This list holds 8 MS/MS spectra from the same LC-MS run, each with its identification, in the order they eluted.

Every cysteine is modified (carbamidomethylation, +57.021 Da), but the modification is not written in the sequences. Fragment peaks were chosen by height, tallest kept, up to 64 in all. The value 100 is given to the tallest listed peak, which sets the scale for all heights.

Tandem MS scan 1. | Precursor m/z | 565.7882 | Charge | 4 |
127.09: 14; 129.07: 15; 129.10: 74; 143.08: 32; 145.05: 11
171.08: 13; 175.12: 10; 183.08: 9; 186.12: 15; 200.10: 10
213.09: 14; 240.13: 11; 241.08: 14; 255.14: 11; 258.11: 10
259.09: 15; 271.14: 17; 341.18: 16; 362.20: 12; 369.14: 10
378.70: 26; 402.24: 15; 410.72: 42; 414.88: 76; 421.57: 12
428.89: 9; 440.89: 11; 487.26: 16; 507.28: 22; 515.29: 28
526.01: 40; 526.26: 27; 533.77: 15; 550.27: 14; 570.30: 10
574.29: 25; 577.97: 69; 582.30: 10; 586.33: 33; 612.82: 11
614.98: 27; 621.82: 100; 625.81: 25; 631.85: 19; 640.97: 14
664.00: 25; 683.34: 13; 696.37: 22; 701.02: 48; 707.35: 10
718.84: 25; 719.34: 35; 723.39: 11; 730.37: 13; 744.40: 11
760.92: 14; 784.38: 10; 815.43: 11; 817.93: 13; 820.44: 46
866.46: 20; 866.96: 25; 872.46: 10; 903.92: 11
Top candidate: AAQEEPDKEGKEKPHAGVSPR (99%)
PTMs: none; Monoisotopic mass: 2259.1244 Da; Error: -0.3 ppm; Organism: Homo sapiens; Residues the ladder does not order: G10-K13, G17-P20
Peaks accounted for: 143.08 (b_2), 175.12 (y_1), 255.14 (y_2-NH3), 271.14 (b_3), 341.18 (int. PDK), 362.20 (y_7++), 410.72 (y_8++), 421.57 (y_12+++), 507.28 (y_14+++), 515.29 (y_5), 577.97 (y_16+++), 586.33 (y_6), 631.85 (y_12++), 664.00 (y_18+++), 696.37 (y_13++), 723.39 (y_7), 730.37 (y_20+++), 817.93 (y_15++), 820.44 (y_8), 866.46 (y_16++), 866.96 (y_16++ M+1)

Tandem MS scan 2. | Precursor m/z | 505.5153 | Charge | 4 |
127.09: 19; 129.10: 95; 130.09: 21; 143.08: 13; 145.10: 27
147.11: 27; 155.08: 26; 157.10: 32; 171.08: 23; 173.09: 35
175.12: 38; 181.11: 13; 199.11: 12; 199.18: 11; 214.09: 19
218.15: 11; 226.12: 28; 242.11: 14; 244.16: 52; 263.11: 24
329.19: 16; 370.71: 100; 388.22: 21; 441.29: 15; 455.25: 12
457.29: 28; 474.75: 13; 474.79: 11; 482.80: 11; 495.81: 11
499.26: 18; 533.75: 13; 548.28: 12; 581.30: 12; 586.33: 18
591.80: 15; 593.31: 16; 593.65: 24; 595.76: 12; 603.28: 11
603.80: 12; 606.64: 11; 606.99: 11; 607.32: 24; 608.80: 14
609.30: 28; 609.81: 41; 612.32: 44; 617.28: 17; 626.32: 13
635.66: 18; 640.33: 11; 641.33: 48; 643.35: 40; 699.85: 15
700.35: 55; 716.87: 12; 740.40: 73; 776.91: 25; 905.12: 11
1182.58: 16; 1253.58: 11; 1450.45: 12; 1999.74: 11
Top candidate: PSGPQGIRGDKGEPGEKGPR (99%)
PTMs: none; Monoisotopic mass: 2018.0293 Da; Error: +1.4 ppm; Organism: Homo sapiens; Residues the ladder does not order: P4-Q5, I7-E13, G18-P19
Peaks accounted for: 157.10 (a_2), 175.12 (y_1), 242.11 (b_3), 329.19 (y_3), 370.71 (y_7++), 457.29 (y_4), 499.26 (y_14+++), 586.33 (y_5), 593.31 (y_17+++), 593.65 (y_17+++ M+1), 612.32 (y_18+++), 626.32 (y_6-NH3), 640.33 (b_13++), 641.33 (y_19+++), 643.35 (y_6), 740.40 (y_7), 776.91 (y_15++)

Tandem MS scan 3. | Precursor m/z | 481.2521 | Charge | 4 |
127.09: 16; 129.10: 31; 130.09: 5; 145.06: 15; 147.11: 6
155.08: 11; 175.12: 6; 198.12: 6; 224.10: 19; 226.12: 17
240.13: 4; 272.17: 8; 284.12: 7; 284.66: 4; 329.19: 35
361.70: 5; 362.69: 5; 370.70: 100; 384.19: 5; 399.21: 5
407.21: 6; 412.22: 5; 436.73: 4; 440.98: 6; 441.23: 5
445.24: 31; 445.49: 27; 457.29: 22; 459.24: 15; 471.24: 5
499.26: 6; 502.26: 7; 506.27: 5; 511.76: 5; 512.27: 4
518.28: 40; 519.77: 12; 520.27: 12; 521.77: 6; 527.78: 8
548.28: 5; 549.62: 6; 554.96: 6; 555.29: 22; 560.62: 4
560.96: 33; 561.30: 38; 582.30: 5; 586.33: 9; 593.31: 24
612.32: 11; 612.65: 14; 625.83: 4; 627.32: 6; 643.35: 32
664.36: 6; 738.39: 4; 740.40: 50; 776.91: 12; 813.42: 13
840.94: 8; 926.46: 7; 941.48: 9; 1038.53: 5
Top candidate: SGPQGIRGDKGEPGEKGPR (99%)
PTMs: none; Monoisotopic mass: 1920.9766 Da; Error: +1.4 ppm; Organism: Homo sapiens; Residues the ladder does not order: I6-D9, G11-E12
Peaks accounted for: 127.09 (int. GP-CO), 145.06 (b_2), 155.08 (int. GP), 175.12 (y_1), 198.12 (int. PQ-CO), 224.10 (b_3-H2O), 226.12 (int. PQ), 272.17 (y_2), 284.12 (int. GEP), 284.66 (y_5-H2O++), 329.19 (y_3), 361.70 (y_7-H2O++), 370.70 (y_7++), 412.22 (int. KGEP), 445.24 (y_17++++), 445.49 (y_17++++ M+1), 457.29 (y_4), 499.26 (y_14+++), 518.28 (y_15+++), 527.78 (y_10++), 560.96 (y_16+++), 561.30 (y_16+++ M+1), 586.33 (y_5), 593.31 (y_17+++), 612.32 (y_18+++), 612.65 (y_18+++ M+1), 643.35 (y_6), 740.40 (y_7), 776.91 (y_15++), 840.94 (y_16++), 926.46 (y_9)

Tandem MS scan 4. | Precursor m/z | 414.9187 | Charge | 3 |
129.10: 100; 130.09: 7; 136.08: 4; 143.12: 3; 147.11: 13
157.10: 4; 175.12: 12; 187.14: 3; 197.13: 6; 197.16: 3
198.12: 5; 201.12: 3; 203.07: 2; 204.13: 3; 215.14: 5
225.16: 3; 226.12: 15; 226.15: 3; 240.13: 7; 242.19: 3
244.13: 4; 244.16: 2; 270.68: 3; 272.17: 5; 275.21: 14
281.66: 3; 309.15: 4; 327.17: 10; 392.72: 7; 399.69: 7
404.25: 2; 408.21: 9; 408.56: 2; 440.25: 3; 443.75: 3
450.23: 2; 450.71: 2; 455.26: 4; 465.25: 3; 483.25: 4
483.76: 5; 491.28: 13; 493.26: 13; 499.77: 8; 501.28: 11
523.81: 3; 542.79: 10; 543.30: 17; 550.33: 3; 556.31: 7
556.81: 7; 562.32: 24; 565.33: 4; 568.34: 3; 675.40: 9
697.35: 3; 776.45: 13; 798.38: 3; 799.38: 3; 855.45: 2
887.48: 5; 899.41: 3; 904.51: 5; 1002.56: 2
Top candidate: IKPQTLASEKK (99%)
PTMs: none; Monoisotopic mass: 1241.7343 Da; Error: -0.1 ppm; Organism: Homo sapiens; Residues the ladder does not order: none
Peaks accounted for: 129.10 (y_1-H2O), 130.09 (y_1-NH3), 147.11 (y_1), 225.16 (b_2-NH3), 242.19 (b_2), 275.21 (y_2), 281.66 (y_5++), 309.15 (int. PQT-H2O), 327.17 (int. PQT), 404.25 (y_3), 440.25 (int. PQTL), 443.75 (y_8-H2O++), 455.26 (int. KPQT), 491.28 (y_4), 501.28 (y_9++), 550.33 (b_5-H2O), 556.81 (y_10-NH3++), 562.32 (y_5), 565.33 (y_10++), 568.34 (b_5), 675.40 (y_6), 776.45 (y_7), 887.48 (y_8-NH3), 904.51 (y_8)

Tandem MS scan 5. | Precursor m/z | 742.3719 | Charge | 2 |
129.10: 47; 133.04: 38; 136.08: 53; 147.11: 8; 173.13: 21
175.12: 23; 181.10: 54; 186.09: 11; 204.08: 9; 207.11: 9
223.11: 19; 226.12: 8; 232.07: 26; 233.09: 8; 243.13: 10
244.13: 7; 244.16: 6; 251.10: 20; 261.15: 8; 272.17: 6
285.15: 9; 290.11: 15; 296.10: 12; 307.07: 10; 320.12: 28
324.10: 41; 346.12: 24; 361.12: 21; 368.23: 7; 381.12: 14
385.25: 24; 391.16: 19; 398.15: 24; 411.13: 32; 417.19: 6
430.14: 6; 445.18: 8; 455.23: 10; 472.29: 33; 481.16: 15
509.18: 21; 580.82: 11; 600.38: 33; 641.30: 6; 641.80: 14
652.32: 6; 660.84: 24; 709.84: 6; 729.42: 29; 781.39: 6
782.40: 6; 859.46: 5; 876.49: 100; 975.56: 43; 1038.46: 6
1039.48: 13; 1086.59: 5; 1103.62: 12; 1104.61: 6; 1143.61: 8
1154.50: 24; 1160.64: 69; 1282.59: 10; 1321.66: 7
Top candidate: YCGQVFEKSPLR (99%)
PTMs: only the fixed ones; Monoisotopic mass: 1482.7289 Da; Error: +0.2 ppm; Organism: Homo sapiens; Residues the ladder does not order: P10-L11
Peaks accounted for: 133.04 (C(cam) immonium), 136.08 (Y immonium), 175.12 (y_1), 186.09 (int. GQ), 285.15 (int. GQV), 296.10 (a_2), 324.10 (b_2), 346.12 (int. CGQ), 368.23 (y_3-NH3), 381.12 (b_3), 385.25 (y_3), 445.18 (int. CGQV), 472.29 (y_4), 509.18 (b_4), 580.82 (y_10++), 600.38 (y_5), 652.32 (y_11-NH3++), 660.84 (y_11++), 729.42 (y_6), 859.46 (y_7-NH3), 876.49 (y_7), 975.56 (y_8), 1086.59 (y_9-NH3), 1103.62 (y_9), 1143.61 (y_10-NH3), 1160.64 (y_10)

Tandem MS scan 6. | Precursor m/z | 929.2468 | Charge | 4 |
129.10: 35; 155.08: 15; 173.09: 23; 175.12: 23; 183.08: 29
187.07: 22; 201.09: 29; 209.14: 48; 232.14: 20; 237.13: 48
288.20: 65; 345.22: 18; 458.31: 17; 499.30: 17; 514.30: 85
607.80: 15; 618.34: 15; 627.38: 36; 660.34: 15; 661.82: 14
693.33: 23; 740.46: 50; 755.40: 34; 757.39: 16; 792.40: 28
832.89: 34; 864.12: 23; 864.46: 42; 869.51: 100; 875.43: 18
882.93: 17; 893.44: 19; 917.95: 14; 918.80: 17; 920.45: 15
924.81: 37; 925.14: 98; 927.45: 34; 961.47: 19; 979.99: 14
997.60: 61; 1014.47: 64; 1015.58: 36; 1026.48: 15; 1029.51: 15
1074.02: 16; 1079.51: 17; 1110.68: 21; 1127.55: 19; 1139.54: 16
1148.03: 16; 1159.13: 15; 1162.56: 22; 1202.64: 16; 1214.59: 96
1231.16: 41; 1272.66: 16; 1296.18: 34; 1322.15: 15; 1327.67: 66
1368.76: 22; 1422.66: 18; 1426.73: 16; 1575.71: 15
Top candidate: [Acetyl]-AVLNEQVKEAEGSSAEYKKEIEELKELLPEIR (90%)
PTMs: acetylation on the N-terminus; Monoisotopic mass: 3712.9411 Da; Error: +4.6 ppm; Organism: Homo sapiens; Residues the ladder does not order: A1-A10, S14-E16, Y17-I21, P29-E30
Peaks accounted for: 175.12 (y_1), 288.20 (y_2), 499.30 (y_8++), 514.30 (y_4), 627.38 (y_5), 740.46 (y_6), 864.12 (y_22+++), 864.46 (y_22+++ M+1), 869.51 (y_7), 997.60 (y_8), 1015.58 (y_16++), 1110.68 (y_9), 1159.13 (y_19++), 1202.64 (y_20++), 1231.16 (y_21++), 1368.76 (y_11)

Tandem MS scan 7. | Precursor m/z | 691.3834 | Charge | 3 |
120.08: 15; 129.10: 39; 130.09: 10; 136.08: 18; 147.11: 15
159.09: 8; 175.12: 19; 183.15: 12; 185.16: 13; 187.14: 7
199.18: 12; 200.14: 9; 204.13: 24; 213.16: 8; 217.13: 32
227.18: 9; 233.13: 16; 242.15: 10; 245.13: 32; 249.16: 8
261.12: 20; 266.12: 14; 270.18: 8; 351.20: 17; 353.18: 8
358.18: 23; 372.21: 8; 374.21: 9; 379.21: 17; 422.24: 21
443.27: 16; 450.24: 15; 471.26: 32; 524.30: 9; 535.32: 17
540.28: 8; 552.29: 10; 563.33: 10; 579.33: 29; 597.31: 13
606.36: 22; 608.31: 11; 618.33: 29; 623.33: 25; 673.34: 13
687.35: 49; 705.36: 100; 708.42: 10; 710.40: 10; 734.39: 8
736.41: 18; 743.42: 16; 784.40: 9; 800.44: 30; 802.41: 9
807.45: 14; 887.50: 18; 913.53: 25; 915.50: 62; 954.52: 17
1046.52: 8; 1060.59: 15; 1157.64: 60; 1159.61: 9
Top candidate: PPYIFSPIPFLGHAIAFGK (99%)
PTMs: none; Monoisotopic mass: 2071.1295 Da; Error: -0.5 ppm; Organism: Homo sapiens; Residues the ladder does not order: P1-Y3
Peaks accounted for: 120.08 (F immonium), 129.10 (y_1-H2O), 130.09 (y_1-NH3), 136.08 (Y immonium), 147.11 (y_1), 204.13 (y_2), 217.13 (int. PF-CO), 233.13 (int. PY-CO), 245.13 (int. PF), 261.12 (int. PY), 266.12 (int. GHA), 351.20 (y_3), 358.18 (b_3), 372.21 (y_7++), 374.21 (int. PYI), 379.21 (int. LGHA), 422.24 (y_4), 443.27 (a_4), 471.26 (b_4), 535.32 (y_5), 552.29 (int. PFLGH), 579.33 (y_11++), 606.36 (y_6), 608.31 (int. PYIFS), 618.33 (b_5), 623.33 (int. PFLGHA), 687.35 (b_6-H2O), 705.36 (b_6), 743.42 (y_7), 784.40 (b_7-H2O), 800.44 (y_8), 802.41 (b_7), 887.50 (a_8), 913.53 (y_9), 915.50 (b_8), 954.52 (b_18-H2O++), 1060.59 (y_10), 1157.64 (y_11), 1159.61 (b_10)

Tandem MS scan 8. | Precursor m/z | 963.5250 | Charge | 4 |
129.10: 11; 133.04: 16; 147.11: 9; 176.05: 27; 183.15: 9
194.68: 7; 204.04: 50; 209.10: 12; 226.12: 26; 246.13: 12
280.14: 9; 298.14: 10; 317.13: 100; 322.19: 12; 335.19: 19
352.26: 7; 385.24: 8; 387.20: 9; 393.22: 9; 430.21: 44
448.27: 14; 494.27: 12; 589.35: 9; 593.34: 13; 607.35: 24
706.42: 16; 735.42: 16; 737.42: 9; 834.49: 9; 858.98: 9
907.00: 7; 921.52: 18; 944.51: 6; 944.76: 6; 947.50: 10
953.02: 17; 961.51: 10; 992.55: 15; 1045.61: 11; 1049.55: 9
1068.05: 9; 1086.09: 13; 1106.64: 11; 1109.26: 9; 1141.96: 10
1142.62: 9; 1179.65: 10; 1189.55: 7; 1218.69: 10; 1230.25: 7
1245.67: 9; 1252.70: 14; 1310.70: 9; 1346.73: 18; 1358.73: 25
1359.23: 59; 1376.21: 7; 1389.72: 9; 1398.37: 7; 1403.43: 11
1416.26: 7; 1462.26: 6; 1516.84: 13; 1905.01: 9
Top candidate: [Carbamyl]-CLLVTLAAHLPAEFTPAVHASLDKFLASVSTVLTSK (90%)
PTMs: carbamylation on the N-terminus; Monoisotopic mass: 3850.0703 Da; Error: +0.2 ppm; Organism: Homo sapiens; Residues the ladder does not order: V4-L10, P11-T15, P16-K24, F25-L26, S30-V32, T34-S35
Peaks accounted for: 129.10 (y_1-H2O), 133.04 (C(cam) immonium), 147.11 (y_1), 176.05 (a_1), 204.04 (b_1), 280.14 (int. AAH), 298.14 (int. PAE), 317.13 (b_2), 322.19 (int. AHL), 335.19 (y_3), 385.24 (int. VTLA), 393.22 (int. LAAH), 430.21 (b_3), 448.27 (y_4), 735.42 (y_7), 834.49 (y_8), 921.52 (y_9), 992.55 (y_10), 1086.09 (y_21++), 1252.70 (y_12), 1358.73 (y_26++), 1359.23 (y_26++ M+1)

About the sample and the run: Sample organism: Homo sapiens. Sample conditions: clinical group: histologically normal; time: fetal; material: testis; extract: basic reversed-phase peptide fractionation; method: basic reversed-phase fractionation, LTQ Orbitrap Elite; fraction: 04. MS2 fragmentation method: HCD.